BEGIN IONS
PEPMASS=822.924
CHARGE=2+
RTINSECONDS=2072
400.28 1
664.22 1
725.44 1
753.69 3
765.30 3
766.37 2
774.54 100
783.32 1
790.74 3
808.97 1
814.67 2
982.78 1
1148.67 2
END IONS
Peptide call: [+229.1629]-QEPLRQPS[+79.9663]PQR (low, 60%)
Observed mass: 1643.833 Da
Annotation: 400.28 is y3

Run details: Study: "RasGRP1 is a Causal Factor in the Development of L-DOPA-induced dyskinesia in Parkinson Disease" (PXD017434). Sample origin: Mus musculus. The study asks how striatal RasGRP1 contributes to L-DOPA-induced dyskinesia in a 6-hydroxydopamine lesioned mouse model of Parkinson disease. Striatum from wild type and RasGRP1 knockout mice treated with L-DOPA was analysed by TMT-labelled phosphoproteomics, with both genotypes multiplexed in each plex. Proteins were subjected to digestion with trypsin. Tandem mass spectra were obtained on Orbitrap Fusion by means of CID fragmentation. Fragments were measured at unit resolution, so match them within 0.5 m/z.